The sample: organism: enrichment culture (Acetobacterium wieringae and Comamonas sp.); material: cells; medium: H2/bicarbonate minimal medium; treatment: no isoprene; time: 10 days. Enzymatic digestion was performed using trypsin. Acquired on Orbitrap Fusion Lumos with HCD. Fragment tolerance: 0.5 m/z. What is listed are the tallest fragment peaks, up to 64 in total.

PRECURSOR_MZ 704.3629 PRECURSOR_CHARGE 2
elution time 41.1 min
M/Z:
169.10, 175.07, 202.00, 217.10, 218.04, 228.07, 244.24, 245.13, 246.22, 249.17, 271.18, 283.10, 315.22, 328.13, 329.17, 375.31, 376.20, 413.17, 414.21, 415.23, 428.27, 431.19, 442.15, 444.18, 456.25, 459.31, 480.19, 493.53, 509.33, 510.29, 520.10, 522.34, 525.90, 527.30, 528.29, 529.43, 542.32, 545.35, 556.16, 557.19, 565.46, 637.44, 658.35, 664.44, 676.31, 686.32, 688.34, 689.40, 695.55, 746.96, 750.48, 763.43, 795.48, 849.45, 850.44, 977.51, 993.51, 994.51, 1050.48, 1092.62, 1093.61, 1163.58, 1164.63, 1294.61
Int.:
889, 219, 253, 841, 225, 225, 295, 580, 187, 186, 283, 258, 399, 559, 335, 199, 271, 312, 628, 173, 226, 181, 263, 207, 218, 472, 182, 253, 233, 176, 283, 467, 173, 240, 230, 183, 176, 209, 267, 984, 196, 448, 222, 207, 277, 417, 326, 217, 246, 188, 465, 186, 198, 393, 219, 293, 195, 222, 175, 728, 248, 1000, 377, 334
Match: LMADQVIDFLDK, near certain, 99%
Modified residues: none | Monoisotopic mass: 1406.7116 Da | Intensity explained: 37% | Bonds covered: 9 of 11 | Observed mass: 1406.711 Da | Stretches of unproven order: L10-K12
Explained peaks: 217.10 [a2], 245.13 [b2], 375.31 [y3], 413.17 [b4-H2O], 431.19 [b4], 522.34 [y4], 542.32 [b5-NH3], 637.44 [y5], 658.35 [b6], 695.55 [precursor-H2O(2+)], 750.48 [y6], 849.45 [y7], 850.44 [y7+i], 977.51 [y8], 1092.62 [y9], 1093.61 [y9+i], 1163.58 [y10], 1164.63 [y10+i], 1294.61 [y11]